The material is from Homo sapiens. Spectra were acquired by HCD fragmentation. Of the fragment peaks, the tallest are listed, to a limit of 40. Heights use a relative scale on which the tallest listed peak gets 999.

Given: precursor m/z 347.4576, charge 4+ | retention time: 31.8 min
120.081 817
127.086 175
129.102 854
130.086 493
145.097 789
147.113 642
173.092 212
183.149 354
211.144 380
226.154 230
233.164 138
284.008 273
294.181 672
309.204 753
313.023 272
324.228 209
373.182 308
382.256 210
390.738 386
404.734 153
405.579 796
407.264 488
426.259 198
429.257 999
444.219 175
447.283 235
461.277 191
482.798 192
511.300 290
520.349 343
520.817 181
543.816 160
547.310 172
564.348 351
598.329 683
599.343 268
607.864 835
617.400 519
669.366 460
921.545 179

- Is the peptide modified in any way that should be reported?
  None.

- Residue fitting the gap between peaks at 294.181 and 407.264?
  Measured gap 113.083 versus residue mass 113.084: a match to leucine or isoleucine (L/I).

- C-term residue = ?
  Lysine (K)

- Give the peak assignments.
  120.081	F immonium
129.102	y1-H2O
130.086	y1-NH3
145.097	a2
147.113	y1
173.092	b2
183.149	int. PL-CO
211.144	int. PL
226.154	int. PK
294.181	y2
309.204	y5 2+
324.228	int. PLL
373.182	int. SER
382.256	int. RPK
405.579	y10 3+
407.264	y3
429.257	y11 3+
444.219	int. ASER
511.300	int. ERPK
520.349	y4
564.348	y9 2+
607.864	y10 2+
617.400	y5

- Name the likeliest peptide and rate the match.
  TASERPKPLLFK
P(correct): 99%

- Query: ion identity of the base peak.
  At m/z 429.257 the ion is y11 3+, which denotes the last 11 residues (ASERPKPLLFK), charge 3+.